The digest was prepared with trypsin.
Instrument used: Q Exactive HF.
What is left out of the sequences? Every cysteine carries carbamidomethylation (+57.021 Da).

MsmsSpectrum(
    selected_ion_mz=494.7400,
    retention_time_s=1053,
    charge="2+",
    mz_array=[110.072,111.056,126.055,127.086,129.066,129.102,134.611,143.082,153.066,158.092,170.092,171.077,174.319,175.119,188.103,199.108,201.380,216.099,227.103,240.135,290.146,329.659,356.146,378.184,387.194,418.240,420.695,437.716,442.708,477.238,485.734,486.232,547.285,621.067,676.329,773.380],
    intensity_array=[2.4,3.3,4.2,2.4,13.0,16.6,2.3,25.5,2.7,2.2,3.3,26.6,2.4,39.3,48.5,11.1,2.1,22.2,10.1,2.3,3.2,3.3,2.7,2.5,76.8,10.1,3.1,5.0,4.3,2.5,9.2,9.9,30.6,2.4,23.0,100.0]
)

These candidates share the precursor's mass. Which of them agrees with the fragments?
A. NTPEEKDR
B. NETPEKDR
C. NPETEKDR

Candidate A: NTPEEKDR.

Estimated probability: 99%
Ion assignments: 175.119 = y1, 290.146 = y2, 418.240 = y3, 547.285 = y4, 676.329 = y5, 773.380 = y6, 387.194 = y6^2, 437.716 = y7^2, 216.099 = b2, 158.092 = y1-NH3, 329.659 = y5-H2O^2, 378.184 = y6-H2O^2, 188.103 = a2, 485.734 = precursor-H2O^2, 199.108 = internal TP, 227.103 = internal PE, 356.146 = internal PEE, 486.232 = precursor-H2O^2 13C